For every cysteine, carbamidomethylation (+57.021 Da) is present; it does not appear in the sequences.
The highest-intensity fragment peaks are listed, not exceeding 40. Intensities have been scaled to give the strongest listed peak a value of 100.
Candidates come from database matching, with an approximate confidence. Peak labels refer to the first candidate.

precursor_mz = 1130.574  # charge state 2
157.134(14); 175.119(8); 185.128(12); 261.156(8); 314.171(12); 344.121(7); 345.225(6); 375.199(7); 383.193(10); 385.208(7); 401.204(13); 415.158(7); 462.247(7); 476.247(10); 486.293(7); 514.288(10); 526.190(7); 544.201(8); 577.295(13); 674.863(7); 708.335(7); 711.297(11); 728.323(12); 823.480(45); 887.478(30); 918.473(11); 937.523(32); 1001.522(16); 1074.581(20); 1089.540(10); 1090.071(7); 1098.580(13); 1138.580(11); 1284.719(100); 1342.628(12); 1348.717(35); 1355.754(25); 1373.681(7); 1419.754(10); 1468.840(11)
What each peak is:
175.12 y1
345.23 y3
887.48 y8
1001.52 y9
1138.58 y10
1348.72 y12
674.86 y12²⁺
1419.75 y13
185.13 b2
314.17 b3
385.21 b4
728.32 b7
1373.68 b13
823.48 y8-CH4SO
937.52 y9-CH4SO
1074.58 y10-CH4SO
1284.72 y12-CH4SO
1355.75 y13-CH4SO
1468.84 y14-CH4SO
711.30 b7-NH3
157.13 a2
1098.58 precursor-CH4SO²⁺
344.12 internal NND
415.16 internal ANND
462.25 internal PLHN
Match: AIEANNDLAPLHNPANLM[Oxidation]GIR
Match confidence: 0.99
Calculated mass: 2259.1430 Da; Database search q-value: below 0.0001; Species: Fusobacterium nucleatum; Measured neutral mass: 2259.133 Da

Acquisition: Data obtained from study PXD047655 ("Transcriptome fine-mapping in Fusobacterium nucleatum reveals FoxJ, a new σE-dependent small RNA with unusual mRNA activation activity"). The sample was prepared from Fusobacterium nucleatum subsp. nucleatum ATCC 23726. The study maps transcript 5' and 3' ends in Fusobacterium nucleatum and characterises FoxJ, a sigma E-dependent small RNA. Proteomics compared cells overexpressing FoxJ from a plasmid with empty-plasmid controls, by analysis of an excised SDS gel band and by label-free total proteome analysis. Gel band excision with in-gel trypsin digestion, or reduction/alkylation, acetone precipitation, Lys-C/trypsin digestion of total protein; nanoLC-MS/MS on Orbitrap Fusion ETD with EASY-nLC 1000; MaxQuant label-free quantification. Digestion: trypsin. Tandem mass spectra were obtained on Orbitrap Fusion by means of HCD fragmentation.